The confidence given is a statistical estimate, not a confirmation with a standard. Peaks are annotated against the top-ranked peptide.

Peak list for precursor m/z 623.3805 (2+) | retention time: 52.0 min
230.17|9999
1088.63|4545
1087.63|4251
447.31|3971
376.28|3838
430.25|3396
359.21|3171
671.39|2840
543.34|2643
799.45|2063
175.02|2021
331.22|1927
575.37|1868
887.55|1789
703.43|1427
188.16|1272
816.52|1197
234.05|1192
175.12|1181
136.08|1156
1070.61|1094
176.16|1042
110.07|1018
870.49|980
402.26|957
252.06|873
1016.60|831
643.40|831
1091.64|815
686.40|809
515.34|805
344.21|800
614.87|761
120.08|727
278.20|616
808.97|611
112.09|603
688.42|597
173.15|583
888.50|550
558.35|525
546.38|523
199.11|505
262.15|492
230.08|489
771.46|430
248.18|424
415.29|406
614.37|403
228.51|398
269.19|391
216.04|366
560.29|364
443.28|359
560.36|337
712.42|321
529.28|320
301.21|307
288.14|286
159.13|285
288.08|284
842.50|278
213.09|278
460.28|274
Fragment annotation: y1 = 376.28, y2 = 447.31, y3 = 575.37, y4 = 703.43, y5 = 816.52, y6 = 887.55, b1 = 359.21, b2 = 430.25, b3 = 543.34, b4 = 671.39, b5 = 799.45, b6 = 870.49, y3-NH3 = 558.35, y4-NH3 = 686.40, a1 = 331.22, a2 = 402.26, a3 = 515.34, a4 = 643.40, a5 = 771.46, a6 = 842.50, prec-H2O++ = 614.37, prec-NH3++ = 614.87, tag ion = 230.17
Rank 1: [TMT6plex]-EALQQAK[TMT6plex]
How sure: 99%
Modifications: a TMT 6/10/11-plex tag on the N-terminus and a TMT 6/10/11-plex tag on K7; Chemical formula: C49[13C]8H98N12[15N]2O16; Intensity explained: 58%; Bonds covered: 6 of 6; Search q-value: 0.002; Protein match: Keratin, type II cytoskeletal 2 epidermal (KRT2, P35908); Residues: 447-453; Species: Homo sapiens; Specificity: one end was not made by the enzyme; Stretches of unproven order: none

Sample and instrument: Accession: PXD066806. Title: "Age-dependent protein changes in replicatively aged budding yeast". The analysed material came from Saccharomyces cerevisiae. Sample details: strain: BY4743 (diploid); material: isolated nuclei. Digestion protease: trypsin. Analysis was carried out on Q Exactive.